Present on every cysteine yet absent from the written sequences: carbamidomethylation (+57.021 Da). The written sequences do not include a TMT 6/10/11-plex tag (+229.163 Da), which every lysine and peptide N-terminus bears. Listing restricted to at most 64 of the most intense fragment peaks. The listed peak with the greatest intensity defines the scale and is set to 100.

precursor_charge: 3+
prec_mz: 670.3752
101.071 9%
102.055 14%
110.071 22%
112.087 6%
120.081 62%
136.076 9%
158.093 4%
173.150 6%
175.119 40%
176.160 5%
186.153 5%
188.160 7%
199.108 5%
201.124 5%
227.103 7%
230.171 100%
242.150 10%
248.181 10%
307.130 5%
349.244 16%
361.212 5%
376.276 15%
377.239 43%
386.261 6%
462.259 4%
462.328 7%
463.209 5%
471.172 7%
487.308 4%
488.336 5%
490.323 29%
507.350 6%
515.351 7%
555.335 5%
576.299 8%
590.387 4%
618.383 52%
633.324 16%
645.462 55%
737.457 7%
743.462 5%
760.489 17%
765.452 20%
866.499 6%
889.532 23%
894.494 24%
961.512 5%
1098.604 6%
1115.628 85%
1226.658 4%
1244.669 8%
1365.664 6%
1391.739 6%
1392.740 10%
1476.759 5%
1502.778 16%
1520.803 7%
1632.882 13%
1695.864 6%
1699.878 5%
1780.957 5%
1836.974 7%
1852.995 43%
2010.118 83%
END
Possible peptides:
1. FIQFEPEEDIKR - confident
Modified residues: only the fixed ones; Formula: C87[13C]8H147N19[15N]2O26; Calculated mass: 2008.1035 Da; Cleavages seen: 9 of 11; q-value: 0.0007; Measured neutral mass: 2008.104 Da; Residues whose order the peaks leave open: P6-E7, I10-K11
Marked peaks:
m/z 101.071: Imm-Q
m/z 102.055: Imm-E
m/z 112.087: Imm-R-NH3
m/z 120.081: Imm-F
m/z 158.093: y(1)-NH3
m/z 175.119: y(1)
m/z 199.108: internal-EP-CO
m/z 227.103: internal-EP
m/z 230.171: tag ion
m/z 242.150: internal-IQ
m/z 349.244: a(1)
m/z 377.239: b(1)
m/z 462.328: a(2)
m/z 471.172: internal-PEED
m/z 490.323: b(2)
m/z 515.351: y(2)-NH3
m/z 590.387: a(3)
m/z 618.383: b(3)
m/z 645.462: y(3)
m/z 737.457: a(4)
m/z 743.462: y(4)-NH3
m/z 760.489: y(4)
m/z 765.452: b(4)
m/z 866.499: a(5)
m/z 889.532: y(5)
m/z 894.494: b(5)
m/z 1098.604: y(7)-NH3
m/z 1115.628: y(7)
m/z 1226.658: y(8)-H2O
m/z 1244.669: y(8)
m/z 1391.739: y(9)
m/z 1392.740: y(9) M+1
m/z 1502.778: y(10)-NH3
m/z 1632.882: y(11)

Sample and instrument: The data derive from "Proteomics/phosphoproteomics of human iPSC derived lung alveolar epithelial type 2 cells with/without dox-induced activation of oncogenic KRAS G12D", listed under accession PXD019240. Biological source: Homo sapiens. Experimental condition: strain: iPSC line with NKX2-1 GFP and SFTPC tdTomato reporters; material: iPSC-derived alveolar epithelial type 2 cells; genotype: doxycycline-inducible KRAS G12D in AAVS1; extract: whole proteome; tmt mix: doxycycline vs vehicle. Digestion of the proteins employed trypsin. Spectra from Q Exactive HF-X. Fragments with a clear isotope pattern were recalculated as singly charged ions.